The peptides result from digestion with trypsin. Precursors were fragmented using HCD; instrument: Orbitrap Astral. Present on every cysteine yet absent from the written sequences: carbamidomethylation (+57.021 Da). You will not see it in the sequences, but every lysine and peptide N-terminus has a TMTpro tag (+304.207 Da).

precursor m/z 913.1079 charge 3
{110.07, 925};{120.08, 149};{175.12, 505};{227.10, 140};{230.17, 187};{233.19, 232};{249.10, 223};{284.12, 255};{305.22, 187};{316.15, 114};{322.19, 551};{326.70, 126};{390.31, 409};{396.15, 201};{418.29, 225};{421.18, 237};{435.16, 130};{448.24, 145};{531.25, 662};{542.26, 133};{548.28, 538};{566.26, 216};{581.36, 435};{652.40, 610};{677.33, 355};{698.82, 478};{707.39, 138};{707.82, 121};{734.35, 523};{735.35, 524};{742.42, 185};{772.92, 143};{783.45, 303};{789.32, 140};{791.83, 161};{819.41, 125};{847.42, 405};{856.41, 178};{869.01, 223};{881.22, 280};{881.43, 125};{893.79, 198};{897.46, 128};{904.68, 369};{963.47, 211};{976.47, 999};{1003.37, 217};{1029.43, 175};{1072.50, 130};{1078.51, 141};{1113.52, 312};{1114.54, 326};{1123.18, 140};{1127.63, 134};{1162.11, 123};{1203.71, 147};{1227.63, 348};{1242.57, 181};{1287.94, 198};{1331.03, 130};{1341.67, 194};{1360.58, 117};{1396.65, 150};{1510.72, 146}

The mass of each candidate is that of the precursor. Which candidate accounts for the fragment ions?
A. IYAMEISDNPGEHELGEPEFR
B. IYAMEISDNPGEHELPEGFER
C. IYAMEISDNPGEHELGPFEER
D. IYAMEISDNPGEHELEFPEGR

IYAMEISDNPGEHELGEPEFR, choice A. b and y ions that find a matching peak: 19 for A, 16 for B, 17 for C and 16 for D.

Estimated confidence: very high, 99%
What each peak is:
m/z 110.07: immonium H
m/z 120.08: immonium F
m/z 175.12: y1
m/z 227.10: int. EP
m/z 284.12: int. PGE
m/z 305.22: cleaved tag
m/z 316.15: int. ISD
m/z 322.19: y2
m/z 390.31: a1
m/z 396.15: int. EHE
m/z 418.29: b1
m/z 421.18: int. PGEH
m/z 531.25: y4-17
m/z 548.28: y4
m/z 581.36: b2
m/z 652.40: b3
m/z 677.33: y5
m/z 698.82: y12^2
m/z 734.35: y6
m/z 783.45: b4
m/z 847.42: y7
m/z 881.43: b13^2
m/z 976.47: y8
m/z 1113.52: y9
m/z 1114.54: y9 isotope
m/z 1227.63: b8
m/z 1242.57: y10
m/z 1341.67: b9
m/z 1396.65: y12
m/z 1510.72: y13